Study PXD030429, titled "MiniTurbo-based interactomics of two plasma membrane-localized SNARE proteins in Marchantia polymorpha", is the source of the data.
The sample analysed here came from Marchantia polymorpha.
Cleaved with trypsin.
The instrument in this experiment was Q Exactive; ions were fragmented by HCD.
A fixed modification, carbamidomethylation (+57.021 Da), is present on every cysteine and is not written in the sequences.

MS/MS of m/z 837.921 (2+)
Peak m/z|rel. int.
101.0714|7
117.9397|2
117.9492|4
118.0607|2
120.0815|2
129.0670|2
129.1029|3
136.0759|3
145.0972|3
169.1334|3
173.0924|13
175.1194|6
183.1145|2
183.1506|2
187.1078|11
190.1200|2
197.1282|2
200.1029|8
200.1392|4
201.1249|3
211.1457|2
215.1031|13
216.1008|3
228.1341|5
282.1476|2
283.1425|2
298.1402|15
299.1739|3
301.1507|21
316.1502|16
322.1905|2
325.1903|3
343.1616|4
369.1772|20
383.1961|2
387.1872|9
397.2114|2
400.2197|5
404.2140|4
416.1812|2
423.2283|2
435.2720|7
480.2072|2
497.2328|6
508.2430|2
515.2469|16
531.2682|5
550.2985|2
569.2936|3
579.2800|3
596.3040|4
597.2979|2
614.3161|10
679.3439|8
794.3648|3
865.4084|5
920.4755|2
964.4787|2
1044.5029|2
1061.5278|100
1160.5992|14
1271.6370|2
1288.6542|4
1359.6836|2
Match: DVTAQVPVADEDLFR (prob. 99%)
Mods: none | Elemental formula: C73H115N19O26 | Calculated mass: 1673.8261 Da | Matched intensity: 87%
Peak annotations:
- 1061.5278: y9
- 301.1507: TAQ internal
- 369.1772: b4-H2O
- 515.2469: b5
- 316.1502: b3
- 298.1402: b3-H2O
- 1160.5992: y10
- 215.1031: b2
- 173.0924: TA internal
- 187.1078: a2
- 614.3161: b6
- 387.1872: b4
- 200.1029: AQ internal
- 679.3439: y5
- 101.0714: imm Q
- 435.2720: y3
- 175.1194: y1
- 497.2328: b5-H2O
- 400.2197: VTAQ internal
- 865.4084: y7
- 531.2682: y9++
- 228.1341: QV internal
- 200.1392: QV-CO internal
- 1288.6542: y11
- 596.3040: b6-H2O
- 325.1903: QVP internal
- 794.3648: y6
- 299.1739: AQV internal
- 145.0972: TA-CO internal
- 169.1334: VP-CO internal
- 201.1249: VT internal
- 120.0815: imm F
- 550.2985: y4
- 1271.6370: y11-NH3
- 197.1282: VP internal
- 964.4787: y8
- 183.1145: VT-H2O internal
- 1359.6836: y12
- 322.1905: y2
- 1044.5029: y9-NH3
- 383.1961: PVAD internal
- 283.1425: TAQ-H2O internal